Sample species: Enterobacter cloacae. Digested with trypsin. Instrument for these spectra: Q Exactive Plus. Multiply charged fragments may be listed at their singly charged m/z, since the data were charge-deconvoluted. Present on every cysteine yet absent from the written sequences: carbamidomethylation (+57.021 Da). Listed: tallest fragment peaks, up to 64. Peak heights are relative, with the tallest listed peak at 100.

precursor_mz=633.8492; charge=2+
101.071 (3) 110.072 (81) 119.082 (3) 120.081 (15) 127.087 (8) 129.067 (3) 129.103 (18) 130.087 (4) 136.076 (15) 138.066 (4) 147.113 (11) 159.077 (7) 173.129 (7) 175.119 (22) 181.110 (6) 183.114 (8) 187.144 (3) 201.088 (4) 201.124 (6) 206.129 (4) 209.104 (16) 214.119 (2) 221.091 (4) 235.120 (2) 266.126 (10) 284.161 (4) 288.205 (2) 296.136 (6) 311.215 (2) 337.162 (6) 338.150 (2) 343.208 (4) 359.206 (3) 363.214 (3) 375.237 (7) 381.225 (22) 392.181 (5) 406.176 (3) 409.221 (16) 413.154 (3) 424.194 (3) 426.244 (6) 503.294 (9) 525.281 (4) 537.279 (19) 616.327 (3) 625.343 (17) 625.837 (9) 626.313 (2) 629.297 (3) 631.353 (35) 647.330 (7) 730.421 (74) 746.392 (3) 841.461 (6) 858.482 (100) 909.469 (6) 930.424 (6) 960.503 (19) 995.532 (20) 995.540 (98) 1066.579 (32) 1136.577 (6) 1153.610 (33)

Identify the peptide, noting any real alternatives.
LSAHQVQQSLR [confident, 99%]

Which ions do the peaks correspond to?
101.07 is imm(Q) | 110.07 is imm(H) | 159.08 is int(SA) | 173.13 is a2 | 175.12 is y1 | 181.11 is int(AH-CO) | 183.11 is b2-H2O | 201.12 is b2 | 209.10 is int(AH) | 266.13 is int(HQ) | 288.21 is y2 | 296.14 is int(SAH) | 337.16 is int(AHQ) | 375.24 is y3 | 381.23 is a4 | 409.22 is b4 | 424.19 is int(SAHQ) | 503.29 is y4 | 525.28 is y9-NH3++ | 537.28 is b5 | 625.34 is prec-NH3++ | 631.35 is y5 | 730.42 is y6 | 746.39 is b7-H2O | 841.46 is y7-NH3 | 858.48 is y7 | 995.54 is y8 | 1066.58 is y9 | 1136.58 is y10-NH3 | 1153.61 is y10

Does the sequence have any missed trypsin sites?
Zero.